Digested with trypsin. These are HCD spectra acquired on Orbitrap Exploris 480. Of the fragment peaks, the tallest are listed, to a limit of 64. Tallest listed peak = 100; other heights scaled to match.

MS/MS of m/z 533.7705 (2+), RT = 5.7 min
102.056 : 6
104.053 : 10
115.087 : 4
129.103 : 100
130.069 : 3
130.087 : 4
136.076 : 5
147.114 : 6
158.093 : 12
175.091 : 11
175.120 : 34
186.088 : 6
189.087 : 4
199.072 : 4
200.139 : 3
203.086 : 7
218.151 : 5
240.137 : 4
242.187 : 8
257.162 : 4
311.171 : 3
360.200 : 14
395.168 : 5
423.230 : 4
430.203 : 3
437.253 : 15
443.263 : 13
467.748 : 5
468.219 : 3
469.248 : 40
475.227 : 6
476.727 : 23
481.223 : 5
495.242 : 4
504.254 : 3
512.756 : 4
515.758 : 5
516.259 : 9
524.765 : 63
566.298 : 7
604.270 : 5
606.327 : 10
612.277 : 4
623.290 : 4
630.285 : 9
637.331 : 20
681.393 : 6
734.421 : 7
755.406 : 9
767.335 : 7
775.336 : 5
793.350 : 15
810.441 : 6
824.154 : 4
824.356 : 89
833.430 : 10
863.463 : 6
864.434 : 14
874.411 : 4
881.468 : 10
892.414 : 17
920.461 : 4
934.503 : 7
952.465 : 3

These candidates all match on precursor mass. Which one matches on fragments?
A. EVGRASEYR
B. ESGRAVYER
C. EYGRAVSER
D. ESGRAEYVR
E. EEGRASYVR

Candidate D, ESGRAEYVR. Counting the matched b and y ions gives 3 for A, 6 for B, 3 for C, 9 for D and 6 for E.

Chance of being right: 0.99
Identified fragments: 102.056 -> a1 | 136.076 -> Imm-Y | 158.093 -> y1-NH3 | 175.120 -> y1 | 189.087 -> a2 | 199.072 -> b2-H2O | 257.162 -> y2-NH3 | 430.203 -> b4 | 437.253 -> y3 | 469.248 -> y8 2+ | 524.765 -> parent-H2O 2+ | 566.298 -> y4 | 612.277 -> b6-H2O | 630.285 -> b6 | 637.331 -> y5 | 775.336 -> b7-H2O | 793.350 -> b7 | 833.430 -> y7-NH3 | 874.411 -> b8-H2O | 892.414 -> b8 | 920.461 -> y8-NH3
Further peaks fit a co-eluting peptide: MAEKYPQAK, charge 2, m/z 533.28; its peaks: 147.114 -> y1 | 203.086 -> b2 | 218.151 -> y2 | 443.263 -> y4 | 606.327 -> y5 | 623.290 -> b5 | 734.421 -> y6 | 863.463 -> y7 | 934.503 -> y8